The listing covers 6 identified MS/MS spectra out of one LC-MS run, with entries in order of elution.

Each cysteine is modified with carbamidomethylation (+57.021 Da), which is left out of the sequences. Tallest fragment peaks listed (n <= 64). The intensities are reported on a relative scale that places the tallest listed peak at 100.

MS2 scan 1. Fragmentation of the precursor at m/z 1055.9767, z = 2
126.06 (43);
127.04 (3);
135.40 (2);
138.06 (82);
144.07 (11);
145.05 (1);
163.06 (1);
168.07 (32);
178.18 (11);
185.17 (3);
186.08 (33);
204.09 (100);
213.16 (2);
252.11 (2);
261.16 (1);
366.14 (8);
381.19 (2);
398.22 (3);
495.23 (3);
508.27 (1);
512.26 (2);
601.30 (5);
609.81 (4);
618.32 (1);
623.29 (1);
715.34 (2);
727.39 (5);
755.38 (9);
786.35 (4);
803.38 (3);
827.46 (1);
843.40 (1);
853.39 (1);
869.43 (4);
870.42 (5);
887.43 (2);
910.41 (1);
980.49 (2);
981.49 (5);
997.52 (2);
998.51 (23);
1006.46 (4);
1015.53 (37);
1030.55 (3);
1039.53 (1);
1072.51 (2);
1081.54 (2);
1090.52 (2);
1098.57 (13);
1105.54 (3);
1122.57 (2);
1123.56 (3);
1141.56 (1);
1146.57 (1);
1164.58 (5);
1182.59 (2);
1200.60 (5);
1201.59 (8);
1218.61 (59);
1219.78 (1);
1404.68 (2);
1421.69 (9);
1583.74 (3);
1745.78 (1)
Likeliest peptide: VIYQNHNK carrying about 1095 Da of N-glycan of unsettled composition
ID confidence: highly likely, 90%
Measured neutral mass: 2109.939 Da
Peak labels:
261.16 → y2
398.22 → y3
512.26 → y4
803.38 → y6
213.16 → b2
618.32 → b5
755.38 → b6
869.43 → b7
381.19 → y3-NH3
495.23 → y4-NH3
623.29 → y5-NH3
786.35 → y6-NH3
601.30 → b5-NH3
185.17 → a2
727.39 → a6
138.06 → ox HexNAc fragment
144.07 → ox HexNAc fragment
168.07 → ox HexNAc-2H2O
186.08 → ox HexNAc-H2O
204.09 → ox HexNAc
366.14 → ox HexHexNAc
508.27 → Y0^2
609.81 → Y1^2
1015.53 → Y0
1218.61 → Y1
1421.69 → Y2
1583.74 → Y3
252.11 → internal NH

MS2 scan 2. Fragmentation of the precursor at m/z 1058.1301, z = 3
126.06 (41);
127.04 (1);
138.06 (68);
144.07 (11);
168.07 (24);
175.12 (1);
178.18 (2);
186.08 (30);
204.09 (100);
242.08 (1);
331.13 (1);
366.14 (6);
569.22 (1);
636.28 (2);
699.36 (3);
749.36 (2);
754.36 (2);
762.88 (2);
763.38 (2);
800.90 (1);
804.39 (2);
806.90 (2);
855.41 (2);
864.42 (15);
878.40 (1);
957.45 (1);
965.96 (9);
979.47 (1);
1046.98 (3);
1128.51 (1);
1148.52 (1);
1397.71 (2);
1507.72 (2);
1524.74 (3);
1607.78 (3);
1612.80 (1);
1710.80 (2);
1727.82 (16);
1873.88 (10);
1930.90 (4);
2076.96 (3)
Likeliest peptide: DSGAPAHLESNATVR carrying about 1648 Da of N-glycan of unsettled composition
ID confidence: highly likely, 90%
Measured neutral mass: 3171.368 Da
Peak labels:
175.12 → y1
331.13 → b4
636.28 → b7
749.36 → b8
878.40 → b9
242.08 → b3-H2O
138.06 → ox HexNAc fragment
144.07 → ox HexNAc fragment
168.07 → ox HexNAc-2H2O
186.08 → ox HexNAc-H2O
204.09 → ox HexNAc
366.14 → ox HexHexNAc
762.88 → Y0^2
864.42 → Y1^2
965.96 → Y2^2
1046.98 → Y3^2
1524.74 → Y0
1727.82 → Y1
1873.88 → Y1+Fuc
1930.90 → Y2
2076.96 → Y2+Fuc
763.38 → Y0^2 13C

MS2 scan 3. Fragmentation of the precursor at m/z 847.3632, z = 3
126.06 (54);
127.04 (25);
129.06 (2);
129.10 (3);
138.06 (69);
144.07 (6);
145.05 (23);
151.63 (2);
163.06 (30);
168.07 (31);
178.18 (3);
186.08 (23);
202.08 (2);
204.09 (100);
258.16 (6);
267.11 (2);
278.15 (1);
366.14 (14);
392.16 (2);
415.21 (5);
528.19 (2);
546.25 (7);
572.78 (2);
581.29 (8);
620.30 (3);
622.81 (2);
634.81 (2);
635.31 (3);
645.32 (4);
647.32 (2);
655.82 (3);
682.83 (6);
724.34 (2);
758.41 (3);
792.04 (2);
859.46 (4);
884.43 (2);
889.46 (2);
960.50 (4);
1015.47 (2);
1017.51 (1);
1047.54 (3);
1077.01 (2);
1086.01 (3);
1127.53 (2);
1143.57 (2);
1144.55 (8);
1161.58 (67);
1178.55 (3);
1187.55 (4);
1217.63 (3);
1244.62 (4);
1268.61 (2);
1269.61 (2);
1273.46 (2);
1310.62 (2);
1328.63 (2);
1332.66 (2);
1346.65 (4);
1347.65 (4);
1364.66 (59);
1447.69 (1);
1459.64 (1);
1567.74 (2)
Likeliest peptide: NSTTLVMHMK plus an N-glycan near 1378 Da; its composition is open
ID confidence: highly likely, 90%
Measured neutral mass: 2539.068 Da
Peak labels:
278.15 → y2
415.21 → y3
546.25 → y4
645.32 → y5
758.41 → y6
859.46 → y7
960.50 → y8
1047.54 → y9
202.08 → b2
884.43 → b8
1015.47 → b9
129.10 → y1-H2O
138.06 → ox HexNAc fragment
144.07 → ox HexNAc fragment
168.07 → ox HexNAc-2H2O
186.08 → ox HexNAc-H2O
204.09 → ox HexNAc
366.14 → ox HexHexNAc
528.19 → ox Hex2HexNAc
581.29 → Y0^2
682.83 → Y1^2
1161.58 → Y0
1364.66 → Y1
1567.74 → Y2

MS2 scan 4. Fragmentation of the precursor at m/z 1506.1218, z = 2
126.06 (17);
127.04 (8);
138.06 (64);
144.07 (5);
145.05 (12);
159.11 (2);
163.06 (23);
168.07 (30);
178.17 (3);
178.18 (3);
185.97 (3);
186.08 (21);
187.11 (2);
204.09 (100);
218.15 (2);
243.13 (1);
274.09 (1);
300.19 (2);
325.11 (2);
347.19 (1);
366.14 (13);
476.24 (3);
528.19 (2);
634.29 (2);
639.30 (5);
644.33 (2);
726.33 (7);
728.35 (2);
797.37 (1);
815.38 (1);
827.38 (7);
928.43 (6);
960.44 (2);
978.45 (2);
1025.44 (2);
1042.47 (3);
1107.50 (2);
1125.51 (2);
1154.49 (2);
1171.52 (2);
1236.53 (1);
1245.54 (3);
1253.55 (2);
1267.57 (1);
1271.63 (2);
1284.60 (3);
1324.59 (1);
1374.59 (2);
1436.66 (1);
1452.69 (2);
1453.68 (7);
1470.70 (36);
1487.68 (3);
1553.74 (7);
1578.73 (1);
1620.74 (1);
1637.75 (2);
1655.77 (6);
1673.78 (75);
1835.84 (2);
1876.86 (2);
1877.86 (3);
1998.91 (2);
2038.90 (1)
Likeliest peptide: SVLEN(+1540.53)TTSYEEAK
ID confidence: highly likely, 90%
Theoretical neutral mass: 3010.2171 Da
Bond coverage: 11 of 12
Taxon: Mus musculus
Measured neutral mass: 3010.229 Da
Peak labels:
218.15 → y2
347.19 → y3
476.24 → y4
639.30 → y5
726.33 → y6
827.38 → y7
928.43 → y8
1042.47 → y9
1171.52 → y10
1284.60 → y11
187.11 → b2
300.19 → b3
644.33 → b6
1253.55 → b11
1324.59 → b12
1025.44 → y9-NH3
1154.49 → y10-NH3
1267.57 → y11-NH3
634.29 → y11-NH3^2
728.35 → b7-NH3
815.38 → b8-NH3
1236.53 → b11-NH3
159.11 → a2
138.06 → ox HexNAc fragment
144.07 → ox HexNAc fragment
168.07 → ox HexNAc-2H2O
186.08 → ox HexNAc-H2O
204.09 → ox HexNAc
366.14 → ox HexHexNAc
528.19 → ox Hex2HexNAc
1470.70 → Y0
1673.78 → Y1
1876.86 → Y2
2038.90 → Y3
243.13 → internal LE
1877.86 → Y2 13C

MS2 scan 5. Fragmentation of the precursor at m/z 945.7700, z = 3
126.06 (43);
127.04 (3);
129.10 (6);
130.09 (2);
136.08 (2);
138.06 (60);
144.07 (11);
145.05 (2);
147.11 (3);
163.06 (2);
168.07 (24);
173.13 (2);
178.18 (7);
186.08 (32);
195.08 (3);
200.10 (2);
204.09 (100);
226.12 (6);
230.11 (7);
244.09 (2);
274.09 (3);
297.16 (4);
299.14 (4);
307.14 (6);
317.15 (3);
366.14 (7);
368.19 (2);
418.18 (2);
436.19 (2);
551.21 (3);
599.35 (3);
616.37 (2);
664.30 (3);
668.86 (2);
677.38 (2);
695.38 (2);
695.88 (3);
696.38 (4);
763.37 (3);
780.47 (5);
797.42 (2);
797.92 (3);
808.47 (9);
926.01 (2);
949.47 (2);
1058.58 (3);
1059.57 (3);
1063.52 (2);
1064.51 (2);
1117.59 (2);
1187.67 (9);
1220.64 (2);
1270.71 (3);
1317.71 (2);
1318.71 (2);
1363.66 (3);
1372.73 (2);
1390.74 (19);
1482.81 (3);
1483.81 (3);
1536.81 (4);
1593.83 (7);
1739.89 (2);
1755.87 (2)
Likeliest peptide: KN(+1647.61)ITDLVEGAK
ID confidence: highly likely, 90%
Theoretical neutral mass: 2834.2690 Da
Bond coverage: 3 of 10
Measured neutral mass: 2834.288 Da
Peak labels:
147.11 → y1
616.37 → y6
1059.57 → y10
129.10 → y1-H2O
130.09 → y1-NH3
226.12 → b2-NH3
138.06 → ox HexNAc fragment
144.07 → ox HexNAc fragment
168.07 → ox HexNAc-2H2O
186.08 → ox HexNAc-H2O
204.09 → ox HexNAc
366.14 → ox HexHexNAc
695.88 → Y1^2
797.42 → Y2^2
1187.67 → Y0
1390.74 → Y1
1536.81 → Y1+Fuc
1593.83 → Y2
1739.89 → Y2+Fuc
1755.87 → Y3
696.38 → Y1^2 13C
797.92 → Y2^2 13C

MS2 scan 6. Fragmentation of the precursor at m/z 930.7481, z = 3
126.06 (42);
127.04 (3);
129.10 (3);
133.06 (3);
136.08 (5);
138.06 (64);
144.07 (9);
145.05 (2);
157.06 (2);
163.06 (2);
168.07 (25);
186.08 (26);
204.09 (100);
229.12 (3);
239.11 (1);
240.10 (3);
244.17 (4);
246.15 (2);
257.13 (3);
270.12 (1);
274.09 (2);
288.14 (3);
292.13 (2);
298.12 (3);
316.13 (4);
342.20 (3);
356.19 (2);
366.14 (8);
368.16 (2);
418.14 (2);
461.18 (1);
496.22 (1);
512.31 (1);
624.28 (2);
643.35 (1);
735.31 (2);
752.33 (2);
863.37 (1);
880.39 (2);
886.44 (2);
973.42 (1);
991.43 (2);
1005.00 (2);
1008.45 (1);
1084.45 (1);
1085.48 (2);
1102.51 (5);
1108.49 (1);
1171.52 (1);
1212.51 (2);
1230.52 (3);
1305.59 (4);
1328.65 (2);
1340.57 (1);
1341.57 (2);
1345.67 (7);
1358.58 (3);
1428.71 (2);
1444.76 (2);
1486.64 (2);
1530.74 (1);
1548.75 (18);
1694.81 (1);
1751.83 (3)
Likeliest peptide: VELVAMNETDPK carrying about 1445 Da of N-glycan of unsettled composition
ID confidence: highly likely, 90%
Measured neutral mass: 2789.222 Da
Peak labels:
244.17 → y2
229.12 → b2
342.20 → b3
512.31 → b5
643.35 → b6
886.44 → b8
1102.51 → b10
129.10 → y1-H2O
1085.48 → b10-NH3
138.06 → ox HexNAc fragment
144.07 → ox HexNAc fragment
168.07 → ox HexNAc-2H2O
186.08 → ox HexNAc-H2O
204.09 → ox HexNAc
366.14 → ox HexHexNAc
1345.67 → Y0
1548.75 → Y1
1694.81 → Y1+Fuc
1751.83 → Y2

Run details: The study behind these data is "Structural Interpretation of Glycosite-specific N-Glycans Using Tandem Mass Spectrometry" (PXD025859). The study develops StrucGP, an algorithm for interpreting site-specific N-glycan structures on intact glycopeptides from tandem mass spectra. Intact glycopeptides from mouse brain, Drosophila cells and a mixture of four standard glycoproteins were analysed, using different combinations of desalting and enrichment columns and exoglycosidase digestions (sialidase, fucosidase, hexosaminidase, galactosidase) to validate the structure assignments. Sample conditions: organism: Mus musculus; material: brain; treatment: untreated; extract: MAX glycopeptide enrichment. The protease used was trypsin. The fragmentation method was HCD, and the measurements were made on Orbitrap Fusion Lumos.